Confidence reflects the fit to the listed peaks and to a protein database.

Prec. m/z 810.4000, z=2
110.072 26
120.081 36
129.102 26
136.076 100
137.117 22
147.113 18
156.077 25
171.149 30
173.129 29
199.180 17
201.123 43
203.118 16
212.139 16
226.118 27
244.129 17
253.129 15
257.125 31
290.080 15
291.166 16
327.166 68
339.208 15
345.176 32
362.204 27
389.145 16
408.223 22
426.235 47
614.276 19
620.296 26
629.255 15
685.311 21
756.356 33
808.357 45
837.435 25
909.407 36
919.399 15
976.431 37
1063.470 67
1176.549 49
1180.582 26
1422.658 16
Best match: GSVTVLSGYAADEITH, probability 99%
Modifications: none; Monoisotopic mass: 1618.7839 Da; Bond coverage: 11 of 15; Protein: RNA demethylase ALKBH5 (ALKBH5, Q6P6C2); Precursor neutral mass: 1618.785 Da; Stretches of unproven order: G1-V3, D12-I14
Peak assignments: [(136.08, "immonium Y"), (327.17, "b4-H2O"), (1063.47, "y10"), (1176.55, "y11"), (426.24, "b5-H2O"), (201.12, "VT internal"), (976.43, "y9"), (756.36, "y7"), (345.18, "b4"), (257.13, "y2"), (173.13, "VT-CO internal"), (226.12, "b3-H2O"), (110.07, "immonium H"), (156.08, "y1"), (685.31, "y6"), (614.28, "y5"), (244.13, "b3"), (919.40, "y8")]

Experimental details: This sample is of Homo sapiens origin. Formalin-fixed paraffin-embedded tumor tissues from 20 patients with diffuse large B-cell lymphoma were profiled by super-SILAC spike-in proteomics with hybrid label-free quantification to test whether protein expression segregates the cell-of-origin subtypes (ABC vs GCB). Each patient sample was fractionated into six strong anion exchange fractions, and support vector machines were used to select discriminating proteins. Sample conditions: material: formalin-fixed paraffin-embedded tumor tissue; clinical group: diffuse large B-cell lymphoma; mixed: patient tumor and super-SILAC cell line standard; extract: tryptic peptides, strong anion exchange fractionation. Precursor fragmentation: HCD.